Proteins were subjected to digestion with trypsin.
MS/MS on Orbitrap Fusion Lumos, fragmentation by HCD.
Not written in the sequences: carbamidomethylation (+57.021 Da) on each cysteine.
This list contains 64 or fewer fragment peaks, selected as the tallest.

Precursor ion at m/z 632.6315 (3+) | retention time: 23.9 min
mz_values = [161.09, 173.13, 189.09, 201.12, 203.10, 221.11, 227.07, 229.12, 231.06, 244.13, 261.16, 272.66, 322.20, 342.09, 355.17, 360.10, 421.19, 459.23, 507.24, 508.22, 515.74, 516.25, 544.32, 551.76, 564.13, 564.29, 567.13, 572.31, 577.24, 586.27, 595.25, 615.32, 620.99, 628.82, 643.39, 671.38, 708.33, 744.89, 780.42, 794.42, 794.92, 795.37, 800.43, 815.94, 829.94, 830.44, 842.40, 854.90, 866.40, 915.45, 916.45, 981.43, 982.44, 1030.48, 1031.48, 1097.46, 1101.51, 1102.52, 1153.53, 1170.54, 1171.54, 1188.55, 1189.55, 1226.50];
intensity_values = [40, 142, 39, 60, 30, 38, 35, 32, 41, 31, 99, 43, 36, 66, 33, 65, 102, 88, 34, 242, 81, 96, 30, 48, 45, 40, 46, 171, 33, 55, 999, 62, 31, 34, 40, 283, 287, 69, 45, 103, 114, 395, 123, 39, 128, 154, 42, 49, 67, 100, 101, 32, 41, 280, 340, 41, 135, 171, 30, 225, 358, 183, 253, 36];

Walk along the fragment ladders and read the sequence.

A neutral mass of 1894.873 Da follows from the precursor at m/z 632.6315 with charge 3+.

y-ion series, C-terminus onward, starting at 19.018 (water plus a proton):
y2 261.16: +242.14 = perhaps E + L/I, or K + N (order unknown)
y3 421.19: +160.03 = C(+57.02)
y4 508.22: +87.03 = S
y5 595.25: +87.03 = S
y6 708.33: +113.08 = L/I
y7 795.37: +87.04 = S
y8 866.40: +71.03 = A
y9 981.43: +115.03 = D
Remainder from the last y ion to MH+: 914.45 = a gap (residues unknown)

b-ion ladder, read starting at the N-terminus, from a single proton (1.007):
b2 189.09: +188.08 = perhaps S + T (order unknown)
b4 459.23: +270.14 = perhaps N + R (order unknown)
b5 572.31: +113.08 = L/I
b6 671.38: +99.07 = V
b7 800.43: +129.05 = E
b8 915.45: +115.02 = D
b9 1030.48: +115.03 = D
b10 1101.51: +71.03 = A
b11 1188.55: +87.04 = S

So far the sequence reads <gap 188.08><gap 270.14>LVEDDASLSSC<gap 242.14>, with masses in place of the unread parts. Mass does not tell L from I, so L stands for either.

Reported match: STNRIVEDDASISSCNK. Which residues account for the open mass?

The gap of 188.08 is ST, calculated 188.080.
The gap of 270.14 is NR, calculated 270.144.
The gap of 242.14 is NK, calculated 242.138.
Peptide mass: 1894.869 Da (calculated).

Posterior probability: 0.99
Peak identities:
261.16	y2
421.19	y3
508.22	y4
595.25	y5
708.33	y6
795.37	y7
866.40	y8
981.43	y9
189.09	b2
459.23	b4
572.31	b5
671.38	b6
800.43	b7
915.45	b8
1030.48	b9
515.74	b9++
1101.51	b10
1188.55	b11
244.13	y2-NH3
577.24	y5-H2O
221.11	b4-H2O++
1170.54	b11-H2O
161.09	a2
544.32	a5
643.39	a6
173.13	internal SI-CO
201.12	internal SI
229.12	internal VE
231.06	internal DD
342.09	internal EDD-H2O
360.10	internal EDD
516.25	b9++ isotope
916.45	b8 isotope
1031.48	b9 isotope
1102.52	b10 isotope
1189.55	b11 isotope